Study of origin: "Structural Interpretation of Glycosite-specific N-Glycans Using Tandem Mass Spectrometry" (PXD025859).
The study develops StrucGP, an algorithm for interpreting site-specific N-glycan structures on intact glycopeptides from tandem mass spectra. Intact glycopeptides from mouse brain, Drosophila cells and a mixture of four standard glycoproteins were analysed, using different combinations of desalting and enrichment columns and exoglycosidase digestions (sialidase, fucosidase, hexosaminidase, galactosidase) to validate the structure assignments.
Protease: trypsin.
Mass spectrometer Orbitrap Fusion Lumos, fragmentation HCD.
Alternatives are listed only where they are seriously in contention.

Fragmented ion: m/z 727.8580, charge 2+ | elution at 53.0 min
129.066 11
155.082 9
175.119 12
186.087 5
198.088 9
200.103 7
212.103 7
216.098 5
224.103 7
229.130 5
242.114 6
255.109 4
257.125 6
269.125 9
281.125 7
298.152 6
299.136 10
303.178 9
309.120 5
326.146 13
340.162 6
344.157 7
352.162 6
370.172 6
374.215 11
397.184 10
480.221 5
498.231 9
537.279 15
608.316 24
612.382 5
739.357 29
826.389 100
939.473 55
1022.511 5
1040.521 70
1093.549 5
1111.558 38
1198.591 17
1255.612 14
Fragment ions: 129.066 b2; 175.119 y1; 186.087 GAG internal; 198.088 AGS-H2O internal; 200.103 b3; 216.098 AGS internal; 229.130 y2-NH3; 257.125 b4; 303.178 y3; 326.146 b5-H2O; 344.157 b5; 374.215 y4; 397.184 b6-H2O; 498.231 b7-H2O; 537.279 y5; 608.316 y6; 739.357 y7; 826.389 y8; 939.473 y9; 1022.511 y10-H2O; 1040.521 y10; 1093.549 y11-H2O; 1111.558 y11; 1198.591 y12; 1255.612 y13
Top candidate: AGAGSATLSMAYAGAR, very strong, 99%
Modified residues: none; Chemical formula: C60H99N19O21S; Theoretical neutral mass: 1453.6984 Da; Precursor error: +2.1 ppm; Bond coverage: 13 of 15; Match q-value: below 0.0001; Residues whose order the peaks leave open: A1-G2, G14-A15